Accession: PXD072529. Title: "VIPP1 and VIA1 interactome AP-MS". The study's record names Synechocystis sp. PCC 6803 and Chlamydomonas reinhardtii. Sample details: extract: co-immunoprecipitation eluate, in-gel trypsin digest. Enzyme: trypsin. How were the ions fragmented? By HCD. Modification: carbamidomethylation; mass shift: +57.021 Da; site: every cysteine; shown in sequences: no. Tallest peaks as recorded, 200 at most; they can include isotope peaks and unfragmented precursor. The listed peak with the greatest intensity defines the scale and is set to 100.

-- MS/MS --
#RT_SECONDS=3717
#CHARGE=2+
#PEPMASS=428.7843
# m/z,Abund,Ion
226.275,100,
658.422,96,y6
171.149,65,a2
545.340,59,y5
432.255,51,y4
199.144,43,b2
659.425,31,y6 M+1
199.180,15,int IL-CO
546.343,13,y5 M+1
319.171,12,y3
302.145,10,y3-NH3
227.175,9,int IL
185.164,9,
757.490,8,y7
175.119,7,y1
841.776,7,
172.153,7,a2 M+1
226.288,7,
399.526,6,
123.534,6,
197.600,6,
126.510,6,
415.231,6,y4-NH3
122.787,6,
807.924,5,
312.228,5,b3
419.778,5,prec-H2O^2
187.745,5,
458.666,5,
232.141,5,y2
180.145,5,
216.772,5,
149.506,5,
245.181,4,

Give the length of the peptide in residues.
It has 8 residues.

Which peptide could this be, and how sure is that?
VVILLSGR
Reliability: almost certain, 99%

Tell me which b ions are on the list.
b2 and b3.

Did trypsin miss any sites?
The peptide contains none.

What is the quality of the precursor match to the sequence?
Since the calculated m/z is 428.7844, the error works out to -0.2 ppm.

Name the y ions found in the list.
y1, y2, y3, y4, y5, y6 and y7.